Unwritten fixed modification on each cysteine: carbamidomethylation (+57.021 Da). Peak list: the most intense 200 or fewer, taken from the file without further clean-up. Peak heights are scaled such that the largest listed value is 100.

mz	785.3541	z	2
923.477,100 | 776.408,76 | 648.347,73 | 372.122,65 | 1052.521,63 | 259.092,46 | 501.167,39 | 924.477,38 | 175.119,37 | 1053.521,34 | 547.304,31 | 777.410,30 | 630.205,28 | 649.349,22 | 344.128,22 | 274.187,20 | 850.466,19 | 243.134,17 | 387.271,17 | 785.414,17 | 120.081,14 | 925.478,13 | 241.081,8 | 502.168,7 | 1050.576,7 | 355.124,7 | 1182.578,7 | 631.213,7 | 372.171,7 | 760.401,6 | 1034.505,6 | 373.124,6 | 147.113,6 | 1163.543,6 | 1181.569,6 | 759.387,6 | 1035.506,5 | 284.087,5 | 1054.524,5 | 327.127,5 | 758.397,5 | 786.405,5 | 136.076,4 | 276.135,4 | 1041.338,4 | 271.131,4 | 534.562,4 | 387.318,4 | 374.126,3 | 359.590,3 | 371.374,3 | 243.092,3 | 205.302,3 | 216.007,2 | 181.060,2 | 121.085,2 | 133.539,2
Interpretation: CDLEEFQTCLVR (0.99)
Mods: only the fixed ones
Calculated mass: 1568.6963 Da
Mass error: -1.7 ppm
Share of listed intensity explained: 70%
Bond coverage: 9 of 11
Species: Homo sapiens
Stretches of unproven order: C1-L3
Peak assignments:
ion	m/z
y1+	175.119
y2+	274.187
y3+	387.271
y4+	547.304
y5+	648.347
y6+	776.408
y7+	923.477
y8+	1052.521
y9+	1181.569
y6-H2O+	758.397
y6-NH3+	759.387
y8-H2O+	1034.505
y9-H2O+	1163.543
internal EE-H2O	241.081
internal LE	243.134
internal EE	259.092
internal FQ	276.135
immonium F	120.081
immonium F iso1	121.085
y5+ iso1	649.349
y6+ iso1	777.410
y7+ iso1	924.477
y7+ iso2	925.478
y8-H2O+ iso1	1035.506
y8+ iso1	1053.521
y8+ iso2	1054.524
y9+ iso1	1182.578

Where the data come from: The sample was taken from Homo sapiens. Recorded for this sample: run type: fraction series; strain: Hep3B; material: cells; health: hepatocellular carcinoma; method: Q Exactive, data-dependent LC-MS/MS; fraction: fraction 4. Fragmented using HCD.